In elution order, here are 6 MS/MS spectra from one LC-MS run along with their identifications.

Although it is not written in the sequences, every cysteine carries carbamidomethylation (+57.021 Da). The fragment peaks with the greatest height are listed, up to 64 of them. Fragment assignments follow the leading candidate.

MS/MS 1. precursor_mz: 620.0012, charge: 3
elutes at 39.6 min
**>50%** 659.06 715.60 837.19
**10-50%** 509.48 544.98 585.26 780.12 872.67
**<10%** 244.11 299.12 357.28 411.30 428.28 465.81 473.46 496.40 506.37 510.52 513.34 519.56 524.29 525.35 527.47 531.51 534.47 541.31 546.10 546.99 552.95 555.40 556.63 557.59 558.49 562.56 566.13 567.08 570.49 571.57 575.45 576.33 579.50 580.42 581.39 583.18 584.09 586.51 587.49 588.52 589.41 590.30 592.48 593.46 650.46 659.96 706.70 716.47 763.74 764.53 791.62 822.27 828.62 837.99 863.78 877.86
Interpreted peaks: 509.48 y10++, 544.98 y11++ +A, 659.06 y13++ +LD, 715.60 y14++ +I, 780.12 y15++ +E, 837.19 y16++ +N, 872.67 y17++ +A, 299.12 b3 +LAN, 428.28 b4 +E, 541.31 b5 +I
Peptide: LANEILDAANNTGASVKR at M+1
Match confidence: 0.90
Residues the ladder does not order: L6-D7, A9-R18

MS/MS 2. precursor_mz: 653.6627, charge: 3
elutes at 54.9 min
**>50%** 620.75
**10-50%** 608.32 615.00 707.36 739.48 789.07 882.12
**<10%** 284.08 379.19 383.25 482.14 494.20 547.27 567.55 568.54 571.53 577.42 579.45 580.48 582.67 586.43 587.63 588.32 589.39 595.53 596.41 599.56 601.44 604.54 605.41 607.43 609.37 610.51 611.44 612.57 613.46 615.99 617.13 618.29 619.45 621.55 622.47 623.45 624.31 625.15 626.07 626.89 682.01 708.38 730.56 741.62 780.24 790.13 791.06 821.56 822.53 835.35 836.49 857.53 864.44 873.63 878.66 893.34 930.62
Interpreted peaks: 379.19 y3 +GFR, 494.20 y4 +N[Deamidated], 608.32 y5 +N, 707.36 y6 +V, 835.35 y7 +Q, 682.01 y12++, 739.48 y13++ +D, 789.07 y14++ +V, 882.12 y15++ +W, 620.75 y16+++ +P, 383.25 b3 +VPW, 626.89 b11++, 615.00 y16-H2O+++ or y16-NH3+++, 618.29 b11-NH3++ or b11-H2O++, 609.37 y5 M+1, 708.38 y6 M+1, 836.49 y7 M+1
Peptide: VPWVDDKGQVQVNN[Deamidated]GFR
Match confidence: 0.95
Mass error: +0.8 ppm | Residues the ladder does not order: D6-V10, G15-R17

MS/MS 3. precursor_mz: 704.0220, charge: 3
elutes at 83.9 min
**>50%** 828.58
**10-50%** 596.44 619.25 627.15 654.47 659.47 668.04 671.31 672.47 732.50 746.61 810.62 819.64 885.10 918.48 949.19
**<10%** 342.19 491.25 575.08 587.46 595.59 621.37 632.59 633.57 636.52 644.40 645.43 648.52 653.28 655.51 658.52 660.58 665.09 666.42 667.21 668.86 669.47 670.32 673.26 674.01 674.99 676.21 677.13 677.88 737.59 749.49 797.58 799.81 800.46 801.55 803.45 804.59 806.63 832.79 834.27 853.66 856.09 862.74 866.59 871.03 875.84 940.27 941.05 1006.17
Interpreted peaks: 491.25 y4, 619.25 y5 +Q, 732.50 y6 +I, 803.45 y7 +A, 940.27 y8 +D[Cation:Na], 749.49 y13++, 828.58 y15++ +GT, 885.10 y16++ +I, 949.19 y17++ +Q, 1006.17 y18++ +N, 654.47 b12++, 746.61 b14++ +AI, 810.62 b15++ +Q, 875.84 b16++ or y16-H2O++
Peptide: VNQIGTLTETLDAIQMANR plus a sodium ion in place of a proton (+21.982 Da), site not determined
Match confidence: 0.90

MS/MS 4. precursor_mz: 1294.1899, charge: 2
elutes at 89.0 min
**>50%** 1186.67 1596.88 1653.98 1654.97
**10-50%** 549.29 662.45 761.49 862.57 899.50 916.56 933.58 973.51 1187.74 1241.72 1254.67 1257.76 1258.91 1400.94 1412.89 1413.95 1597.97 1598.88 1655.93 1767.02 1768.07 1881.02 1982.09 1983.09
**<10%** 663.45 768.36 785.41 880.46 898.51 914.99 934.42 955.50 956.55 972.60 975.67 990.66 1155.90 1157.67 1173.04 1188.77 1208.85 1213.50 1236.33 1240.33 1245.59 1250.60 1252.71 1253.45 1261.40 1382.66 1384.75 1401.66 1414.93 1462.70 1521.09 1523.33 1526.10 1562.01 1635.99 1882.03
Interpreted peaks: 549.29 y4, 662.45 y5 +L, 761.49 y6 +V, 862.57 y7 +T, 975.67 y8 +L, 1186.67 y10 +PN, 1412.89 y12 +PE, 1596.88 y14 +PS, 1653.98 y15 +G, 1767.02 y16 +L, 1881.02 y17 +N, 1982.09 y18 +T, 1155.90 y21++ +NTL, 933.58 b8, 990.66 b9 +G, 1635.99 y15-H2O, 916.56 b8-NH3, 972.60 b9-H2O, 973.51 b9-NH3, 1157.67 b11-NH3, 1254.67 b12-NH3, 1382.66 b13-H2O, 663.45 y5 M+1, 934.42 b8 M+1, 1187.74 y10 M+1, 1413.95 y12 M+1, 1597.97 y14 M+1, 1654.97 y15 M+1, 1768.07 y16 M+1, 1882.03 y17 M+1, 1983.09 y18 M+1
Peptide: YLNTLTNLGPSPEPNLTVLWSTR at M+1
Match confidence: 0.99
Residues the ladder does not order: Y1-L2, N3-L5, P10-S11, P12-E13, P14-N15, W20-R23

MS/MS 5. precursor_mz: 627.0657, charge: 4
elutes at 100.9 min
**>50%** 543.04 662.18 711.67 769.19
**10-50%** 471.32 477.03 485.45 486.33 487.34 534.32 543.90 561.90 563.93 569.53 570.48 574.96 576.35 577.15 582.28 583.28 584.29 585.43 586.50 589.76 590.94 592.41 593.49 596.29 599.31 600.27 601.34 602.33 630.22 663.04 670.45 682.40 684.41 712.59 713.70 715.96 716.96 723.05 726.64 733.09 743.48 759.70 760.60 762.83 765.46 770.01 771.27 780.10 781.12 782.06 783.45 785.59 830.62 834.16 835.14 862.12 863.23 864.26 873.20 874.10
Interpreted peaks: 486.33 y4, 585.43 y5 +V, 684.41 y6 +V, 662.18 y11++, 711.67 y12++ +V, 769.19 y13++ +D, 862.12 y14++ +W, 670.45 b6, 783.45 b7 +I, 592.41 b10++ +WDV, 785.59 b13++ +SLW, 487.34 y4 M+1
Peptide: QSFVGEIWDVSLWDHVVPLEK with a sodium ion in place of a proton (+21.982 Da) (unlocalised)
Match confidence: 0.90

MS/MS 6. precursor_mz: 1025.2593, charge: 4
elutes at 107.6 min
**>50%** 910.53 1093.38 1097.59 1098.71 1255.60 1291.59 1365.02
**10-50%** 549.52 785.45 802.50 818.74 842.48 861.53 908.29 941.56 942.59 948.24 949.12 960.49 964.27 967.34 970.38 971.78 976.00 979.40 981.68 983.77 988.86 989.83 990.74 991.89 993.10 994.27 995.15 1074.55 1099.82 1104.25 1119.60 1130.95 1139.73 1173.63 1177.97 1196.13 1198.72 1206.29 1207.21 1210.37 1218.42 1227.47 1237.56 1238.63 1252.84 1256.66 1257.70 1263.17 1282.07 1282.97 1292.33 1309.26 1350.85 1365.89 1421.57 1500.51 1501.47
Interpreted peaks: 1097.59 y9, 549.52 y9++, 1198.72 y10 +T, 1255.60 y11 +G, 971.78 y26+++, 1309.26 y35+++, 802.50 b7, 960.49 b9 +GT, 1177.97 b21++, 1263.17 b23++ +VA, 1291.59 b24++ +G, 785.45 b7-NH3, 842.48 b8-NH3, 942.59 b9-H2O, 1098.71 y9 M+1, 1256.66 y11 M+1
Peptide: DGFIQQIGTPQEVFDHPANLFVAGFIGTPQMNFFDAK at M+1
Match confidence: 0.90
Residues the ladder does not order: D1-G2, F3-I7, G8-T9, P10-Q11, E12-F21, V22-A23, F25-I26, P29-K37

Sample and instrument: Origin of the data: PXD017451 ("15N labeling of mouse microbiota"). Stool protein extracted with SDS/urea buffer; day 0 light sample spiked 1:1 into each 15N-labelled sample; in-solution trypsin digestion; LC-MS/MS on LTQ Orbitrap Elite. The sample: organism: Mus musculus gut microbiota; material: stool; treatment: 15N-labelled diet; mixture: labelled sample plus unlabelled day 0 reference. Proteins were subjected to digestion with trypsin. Acquisition details: instrument LTQ Orbitrap Elite, fragmentation CID. Low-resolution MS/MS; allow 0.5 m/z on fragment masses.